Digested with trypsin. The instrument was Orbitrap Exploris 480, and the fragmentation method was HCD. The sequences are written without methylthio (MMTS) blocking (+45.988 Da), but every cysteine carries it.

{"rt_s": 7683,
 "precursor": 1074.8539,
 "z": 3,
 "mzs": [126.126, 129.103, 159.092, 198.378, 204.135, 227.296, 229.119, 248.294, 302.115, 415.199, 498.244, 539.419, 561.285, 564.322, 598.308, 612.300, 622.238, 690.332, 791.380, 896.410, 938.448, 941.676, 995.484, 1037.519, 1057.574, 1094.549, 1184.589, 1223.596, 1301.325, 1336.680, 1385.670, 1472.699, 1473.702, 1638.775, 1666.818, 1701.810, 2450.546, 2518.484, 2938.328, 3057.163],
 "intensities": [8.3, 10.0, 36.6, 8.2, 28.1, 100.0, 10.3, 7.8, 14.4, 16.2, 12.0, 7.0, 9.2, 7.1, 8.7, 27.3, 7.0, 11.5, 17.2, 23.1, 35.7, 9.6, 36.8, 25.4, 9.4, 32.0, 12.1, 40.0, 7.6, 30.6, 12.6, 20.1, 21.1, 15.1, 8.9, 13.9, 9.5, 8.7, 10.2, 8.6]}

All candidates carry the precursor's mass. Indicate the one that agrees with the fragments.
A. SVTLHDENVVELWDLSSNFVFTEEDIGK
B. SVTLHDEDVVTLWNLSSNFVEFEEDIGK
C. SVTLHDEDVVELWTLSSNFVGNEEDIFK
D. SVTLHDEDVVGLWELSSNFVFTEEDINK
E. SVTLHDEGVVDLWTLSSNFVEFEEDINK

Result: A, SVTLHDENVVELWDLSSNFVFTEEDIGK.

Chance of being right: 99%
Marked peaks:
b11: 1223.60
b9: 995.48
imm W: 159.09
y8: 938.45
b10: 1094.55
b12: 1336.68
y2: 204.14
b11 2+: 612.30
y9: 1037.52
b8: 896.41
y13 iso1: 1473.70
y13: 1472.70
y7: 791.38
int LWD: 415.20
int WD: 302.12
y12: 1385.67
y10: 1184.59
b9 2+: 498.24
y6: 690.33
int VE: 229.12
y1-H2O: 129.10
y5: 561.29